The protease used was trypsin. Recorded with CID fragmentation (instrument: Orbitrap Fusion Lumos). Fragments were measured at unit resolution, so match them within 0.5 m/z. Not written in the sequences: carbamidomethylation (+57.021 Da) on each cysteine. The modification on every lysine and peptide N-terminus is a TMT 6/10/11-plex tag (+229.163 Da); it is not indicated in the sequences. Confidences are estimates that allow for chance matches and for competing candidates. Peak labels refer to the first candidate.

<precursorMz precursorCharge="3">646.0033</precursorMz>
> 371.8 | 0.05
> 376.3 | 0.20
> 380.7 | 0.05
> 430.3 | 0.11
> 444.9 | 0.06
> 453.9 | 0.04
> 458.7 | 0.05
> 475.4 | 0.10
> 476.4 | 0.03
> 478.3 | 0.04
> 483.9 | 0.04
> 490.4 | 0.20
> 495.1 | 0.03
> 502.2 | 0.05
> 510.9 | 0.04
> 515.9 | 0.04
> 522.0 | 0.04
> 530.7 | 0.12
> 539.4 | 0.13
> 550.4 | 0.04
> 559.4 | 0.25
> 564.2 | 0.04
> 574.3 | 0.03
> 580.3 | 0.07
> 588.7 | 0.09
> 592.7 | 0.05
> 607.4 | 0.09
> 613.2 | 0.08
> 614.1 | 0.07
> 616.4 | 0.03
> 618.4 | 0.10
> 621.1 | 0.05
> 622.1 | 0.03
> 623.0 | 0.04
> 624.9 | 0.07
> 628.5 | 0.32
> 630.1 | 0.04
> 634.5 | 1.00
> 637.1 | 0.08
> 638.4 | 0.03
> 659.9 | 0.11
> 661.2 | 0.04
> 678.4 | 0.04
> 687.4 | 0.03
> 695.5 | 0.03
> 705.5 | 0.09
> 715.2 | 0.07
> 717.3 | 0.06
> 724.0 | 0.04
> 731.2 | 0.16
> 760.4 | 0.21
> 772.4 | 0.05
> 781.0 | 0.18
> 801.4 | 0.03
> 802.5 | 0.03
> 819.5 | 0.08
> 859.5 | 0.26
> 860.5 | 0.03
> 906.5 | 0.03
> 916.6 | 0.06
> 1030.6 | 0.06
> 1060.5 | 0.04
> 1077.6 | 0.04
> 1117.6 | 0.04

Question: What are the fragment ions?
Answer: y1 +K at 376.3 | y2 +N at 490.4 | y3 +Q at 618.4 | y4 +S at 705.5 | y5 +N at 819.5 | y6 +S at 906.5 | y7(2+) +N at 510.9 | y8 +G at 1077.6 | y8(2+) at 539.4 | y9(2+) +V at 588.7 | y10(2+) +V at 638.4 | b3 +SPC at 574.3 | b5 +SV at 760.4 | b6 +V at 859.5 | b6(2+) at 430.3 | b7 +G at 916.6 | b7(2+) at 458.7 | b8 +N at 1030.6 | b8(2+) at 515.9 | b9 +S at 1117.6 | b9(2+) at 559.4 | b10(2+) +N at 616.4 | b11(2+) +S at 659.9 | b13(2+) +QN at 781.0 | y5-NH3 at 802.5 | b10-H2O(2+) at 607.4 | b6 iso1 at 860.5

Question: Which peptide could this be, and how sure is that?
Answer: SPCSVVGNSNSQNK
Match confidence: very high, 99%